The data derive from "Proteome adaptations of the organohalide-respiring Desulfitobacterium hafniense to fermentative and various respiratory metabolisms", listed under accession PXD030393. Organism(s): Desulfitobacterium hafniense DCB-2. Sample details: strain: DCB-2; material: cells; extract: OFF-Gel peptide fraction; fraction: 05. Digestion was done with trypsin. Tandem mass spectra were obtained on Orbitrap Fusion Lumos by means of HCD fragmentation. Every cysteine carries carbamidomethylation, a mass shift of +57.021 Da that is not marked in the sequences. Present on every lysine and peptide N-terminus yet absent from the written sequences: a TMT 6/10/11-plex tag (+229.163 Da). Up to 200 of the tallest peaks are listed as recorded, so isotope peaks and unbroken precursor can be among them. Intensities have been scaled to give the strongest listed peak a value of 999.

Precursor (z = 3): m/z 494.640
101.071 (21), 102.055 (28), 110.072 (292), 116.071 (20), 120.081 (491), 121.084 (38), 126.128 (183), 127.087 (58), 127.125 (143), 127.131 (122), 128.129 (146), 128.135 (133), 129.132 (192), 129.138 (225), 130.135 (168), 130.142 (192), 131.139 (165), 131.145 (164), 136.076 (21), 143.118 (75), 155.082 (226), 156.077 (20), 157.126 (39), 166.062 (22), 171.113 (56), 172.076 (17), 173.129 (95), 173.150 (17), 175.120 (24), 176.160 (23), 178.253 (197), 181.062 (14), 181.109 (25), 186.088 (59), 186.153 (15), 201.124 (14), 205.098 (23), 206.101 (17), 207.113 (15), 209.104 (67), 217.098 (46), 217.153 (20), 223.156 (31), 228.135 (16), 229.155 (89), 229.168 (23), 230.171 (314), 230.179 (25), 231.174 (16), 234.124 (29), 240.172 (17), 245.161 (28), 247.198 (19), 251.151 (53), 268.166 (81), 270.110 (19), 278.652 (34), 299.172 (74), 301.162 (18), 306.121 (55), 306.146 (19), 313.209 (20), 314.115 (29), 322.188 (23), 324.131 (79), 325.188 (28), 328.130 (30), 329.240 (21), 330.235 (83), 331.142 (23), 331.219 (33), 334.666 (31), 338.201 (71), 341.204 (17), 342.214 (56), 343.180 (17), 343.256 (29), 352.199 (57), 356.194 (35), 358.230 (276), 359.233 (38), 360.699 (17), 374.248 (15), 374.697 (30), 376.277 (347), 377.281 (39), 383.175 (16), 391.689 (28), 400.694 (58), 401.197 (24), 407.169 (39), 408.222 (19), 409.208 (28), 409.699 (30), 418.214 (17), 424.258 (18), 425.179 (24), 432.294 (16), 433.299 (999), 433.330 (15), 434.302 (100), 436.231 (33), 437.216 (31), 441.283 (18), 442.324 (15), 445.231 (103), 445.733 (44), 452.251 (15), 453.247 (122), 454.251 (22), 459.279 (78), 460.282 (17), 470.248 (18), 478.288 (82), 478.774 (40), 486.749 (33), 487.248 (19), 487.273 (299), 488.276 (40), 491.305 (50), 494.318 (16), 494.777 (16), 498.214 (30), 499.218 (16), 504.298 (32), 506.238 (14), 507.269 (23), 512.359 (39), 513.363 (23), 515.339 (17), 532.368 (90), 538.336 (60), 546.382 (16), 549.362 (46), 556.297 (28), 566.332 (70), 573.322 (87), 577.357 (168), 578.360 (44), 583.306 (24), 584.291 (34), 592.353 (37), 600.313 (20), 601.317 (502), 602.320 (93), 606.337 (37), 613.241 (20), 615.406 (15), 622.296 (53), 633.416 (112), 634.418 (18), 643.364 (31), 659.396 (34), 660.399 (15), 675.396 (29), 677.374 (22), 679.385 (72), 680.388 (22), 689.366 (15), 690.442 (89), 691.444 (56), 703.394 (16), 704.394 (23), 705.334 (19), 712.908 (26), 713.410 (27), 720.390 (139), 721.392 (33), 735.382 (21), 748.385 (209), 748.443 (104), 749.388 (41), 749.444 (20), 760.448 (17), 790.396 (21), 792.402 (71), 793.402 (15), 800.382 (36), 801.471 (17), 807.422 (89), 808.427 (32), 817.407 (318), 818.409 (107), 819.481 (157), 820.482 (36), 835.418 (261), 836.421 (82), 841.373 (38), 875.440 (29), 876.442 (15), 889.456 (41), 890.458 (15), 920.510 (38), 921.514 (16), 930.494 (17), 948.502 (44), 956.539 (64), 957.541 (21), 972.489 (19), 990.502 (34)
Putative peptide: TFVLISTDK 0.99
Share of listed intensity explained: 28%
Backbone bonds with an ion: 8 of 8
Organism: Desulfitobacterium hafniense
Residues whose order the peaks leave open: none
Peaks accounted for:
mz,ion
120.081,imm F
121.084,imm F isotope
126.128,reporter ion
127.125,reporter ion
127.131,reporter ion
128.129,reporter ion
128.135,reporter ion
129.132,reporter ion
129.138,reporter ion
130.135,reporter ion
130.142,reporter ion
131.139,reporter ion
131.145,reporter ion
230.171,tag ion
231.174,tag ion isotope
331.219,b1
376.277,y1
377.281,y1 isotope
478.288,b2
491.305,y2
549.362,a3
577.357,b3
578.360,b3 isotope
592.353,y3
679.385,y4
680.388,y4 isotope
690.442,b4
691.444,b4 isotope